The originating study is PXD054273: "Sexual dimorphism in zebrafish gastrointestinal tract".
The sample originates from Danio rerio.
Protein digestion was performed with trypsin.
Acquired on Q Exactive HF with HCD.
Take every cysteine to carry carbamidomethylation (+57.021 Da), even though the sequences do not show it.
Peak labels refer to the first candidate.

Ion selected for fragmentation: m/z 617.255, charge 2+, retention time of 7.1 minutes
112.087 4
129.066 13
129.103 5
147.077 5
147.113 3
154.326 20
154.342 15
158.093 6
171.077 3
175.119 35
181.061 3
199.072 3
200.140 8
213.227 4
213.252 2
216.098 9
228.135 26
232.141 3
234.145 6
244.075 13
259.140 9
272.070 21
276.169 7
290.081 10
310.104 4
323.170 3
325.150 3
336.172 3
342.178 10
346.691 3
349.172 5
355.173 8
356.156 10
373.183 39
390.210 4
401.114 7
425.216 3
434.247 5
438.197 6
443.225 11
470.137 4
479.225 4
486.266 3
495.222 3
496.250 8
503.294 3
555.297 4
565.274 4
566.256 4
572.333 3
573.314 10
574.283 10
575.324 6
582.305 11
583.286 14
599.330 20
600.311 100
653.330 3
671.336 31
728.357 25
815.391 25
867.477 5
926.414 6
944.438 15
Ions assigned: 147.113 y1, 234.145 y2, 349.172 y3, 574.283 y5, 671.336 y6, 336.172 y6^2, 728.357 y7, 815.391 y8, 944.438 y9, 290.081 b2, 129.103 y1-H2O, 653.330 y6-H2O, 926.414 y9-H2O, 272.070 b2-H2O, 401.114 b3-H2O, 323.170 internal-PPQ, 438.197 internal-PPQD
Likeliest peptide: ECESGPPQDSK
Posterior probability: 0.99
Mods: only the fixed ones | Share of listed intensity explained: 27% | Bonds covered: 8 of 10 | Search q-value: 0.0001 | Protein: Myxovirus (Influenza virus) resistance G isoform X1 (mxg, A0A8M3APM4) | Protein positions: 356-366 | Protein's organism: Danio rerio | Residues the ladder does not order: E1-C2, P7-Q8